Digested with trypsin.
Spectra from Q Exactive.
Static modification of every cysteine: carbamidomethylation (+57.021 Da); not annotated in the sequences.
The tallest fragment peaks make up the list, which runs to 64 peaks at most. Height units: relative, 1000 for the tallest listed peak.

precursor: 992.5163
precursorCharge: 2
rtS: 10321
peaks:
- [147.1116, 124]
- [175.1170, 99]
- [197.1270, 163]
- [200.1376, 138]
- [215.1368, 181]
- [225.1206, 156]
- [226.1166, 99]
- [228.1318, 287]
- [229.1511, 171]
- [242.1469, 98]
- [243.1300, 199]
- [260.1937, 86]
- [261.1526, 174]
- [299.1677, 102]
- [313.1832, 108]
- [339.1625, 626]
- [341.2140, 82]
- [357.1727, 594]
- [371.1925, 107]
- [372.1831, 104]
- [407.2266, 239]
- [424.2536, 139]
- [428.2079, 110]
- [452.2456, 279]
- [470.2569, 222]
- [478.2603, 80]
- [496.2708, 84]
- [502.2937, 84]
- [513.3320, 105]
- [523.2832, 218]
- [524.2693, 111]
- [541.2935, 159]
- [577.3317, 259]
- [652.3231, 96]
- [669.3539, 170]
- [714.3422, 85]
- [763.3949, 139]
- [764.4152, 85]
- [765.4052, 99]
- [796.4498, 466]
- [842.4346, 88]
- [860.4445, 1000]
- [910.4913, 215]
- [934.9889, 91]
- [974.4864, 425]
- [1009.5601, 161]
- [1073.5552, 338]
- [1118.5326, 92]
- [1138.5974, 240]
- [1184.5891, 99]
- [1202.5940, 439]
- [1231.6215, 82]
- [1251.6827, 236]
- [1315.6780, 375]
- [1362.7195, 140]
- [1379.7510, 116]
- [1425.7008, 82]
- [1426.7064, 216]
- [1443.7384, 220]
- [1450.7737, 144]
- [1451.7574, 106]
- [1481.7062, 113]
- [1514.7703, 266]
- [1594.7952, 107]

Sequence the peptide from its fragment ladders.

In neutral form, the 2+ precursor at m/z 992.5163 has a mass of 1983.018 Da.

Beginning at water plus a proton (19.018), read the y ions from the C-terminus:
y1 147.1116: +128.0938 = K
y2 260.1937: +113.0821 = L/I
y3 407.2266: +147.0329 = M(+15.99)
y5 577.3317: +170.1051 = perhaps A + V, or G + L/I (order unknown)
y(n) 763.3949: +186.0632 = perhaps W, or A + D, or E + G (order unknown)
y(n) 860.4445: +97.0496 = P
y(n) 974.4864: +114.0419 = N
y(n) 1073.5552: +99.0688 = V
y(n) 1202.5940: +129.0388 = E
y(n) 1315.6780: +113.0840 = L/I
y(n) 1443.7384: +128.0604 = Q
y(n) 1514.7703: +71.0319 = A
Taking the last y ion from MH+ leaves 469.26 = an open gap

The b series goes from the N-terminus, and its starting value is a proton (1.007):
b2 243.1300: +242.1227 = perhaps E + L/I, or K + N (order unknown)
b3 357.1727: +114.0427 = N
b4 470.2569: +113.0842 = L/I
b5 541.2935: +71.0366 = A
b6 669.3539: +128.0604 = Q

These singly charged ions give only part of the sequence: <gap 242.1227>NLAQLEVNP<gap 186.0632><gap 170.1051>M(ox)LK. I and L are not distinguished.

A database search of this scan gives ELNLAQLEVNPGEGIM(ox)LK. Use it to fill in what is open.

EL weighs 242.127, for the gap of 242.1227.
GE weighs 186.064, for the gap of 186.0632.
GI weighs 170.106, for the gap of 170.1051.
Peptide mass: 1983.035 Da (calculated).

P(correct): 0.90
Fragment matches: y1 = 147.1116, LN-CO internal = 200.1376, a2 = 215.1368, b2-H2O = 225.1206, LN internal = 228.1318, QL internal = 242.1469, b2 = 243.1300, y2 = 260.1937, NLA internal = 299.1677, LAQ internal = 313.1832, b3-H2O = 339.1625, LNL internal = 341.2140, b3 = 357.1727, y3 = 407.2266, b4-H2O = 452.2456, b4 = 470.2569, y5-CH4SO = 513.3320, b5-H2O = 523.2832, b5-NH3 = 524.2693, b5 = 541.2935, y5 = 577.3317, b6-NH3 = 652.3231, b6 = 669.3539, y7 = 763.3949, b7-H2O = 764.4152, b7-NH3 = 765.4052, y8-CH4SO = 796.4498, y8-H2O = 842.4346, y8 = 860.4445, y9-CH4SO = 910.4913, y9 = 974.4864, y10-CH4SO = 1009.5601, y10 = 1073.5552, y11-CH4SO = 1138.5974, y11-H2O = 1184.5891, y11 = 1202.5940, y12-CH4SO = 1251.6827, y12 = 1315.6780, y13-NH3 = 1426.7064, y13 = 1443.7384, y14-CH4SO = 1450.7737, y14 = 1514.7703